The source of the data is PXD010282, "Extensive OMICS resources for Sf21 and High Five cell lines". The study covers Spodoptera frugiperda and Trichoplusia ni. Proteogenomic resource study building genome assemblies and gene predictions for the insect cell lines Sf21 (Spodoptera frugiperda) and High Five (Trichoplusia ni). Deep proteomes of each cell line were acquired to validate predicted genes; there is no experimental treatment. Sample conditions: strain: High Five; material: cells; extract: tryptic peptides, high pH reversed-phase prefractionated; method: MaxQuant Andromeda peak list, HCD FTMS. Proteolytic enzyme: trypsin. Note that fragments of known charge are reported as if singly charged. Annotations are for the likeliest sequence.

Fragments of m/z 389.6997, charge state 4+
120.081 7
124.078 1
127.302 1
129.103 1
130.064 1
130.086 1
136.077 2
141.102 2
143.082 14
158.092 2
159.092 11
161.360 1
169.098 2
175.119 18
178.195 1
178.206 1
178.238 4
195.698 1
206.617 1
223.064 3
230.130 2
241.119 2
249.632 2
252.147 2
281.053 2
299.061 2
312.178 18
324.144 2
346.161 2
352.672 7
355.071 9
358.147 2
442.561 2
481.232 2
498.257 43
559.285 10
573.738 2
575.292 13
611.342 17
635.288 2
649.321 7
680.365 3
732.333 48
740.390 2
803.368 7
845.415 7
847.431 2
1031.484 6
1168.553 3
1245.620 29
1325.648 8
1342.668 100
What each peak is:
1342.668 → y(10)
732.333 → PGREYE internal
498.257 → y(3)
1245.620 → y(9)
312.178 → y(2)
175.119 → y(1)
611.342 → y(4)
143.082 → b(2)
159.092 → immonium W
1325.648 → y(10)-NH3
324.144 → WH internal
169.098 → AP internal
136.077 → immonium Y
740.390 → y(5)
241.119 → y(3)-NH3++
481.232 → y(3)-NH3
249.632 → y(3)++
141.102 → AP-CO internal
158.092 → y(1)-NH3
Assignment: AAAPGREYEIWHR, very strong
Modified residues: none
Calculated monoisotopic mass: 1554.7692 Da
Bond coverage: 8 of 12
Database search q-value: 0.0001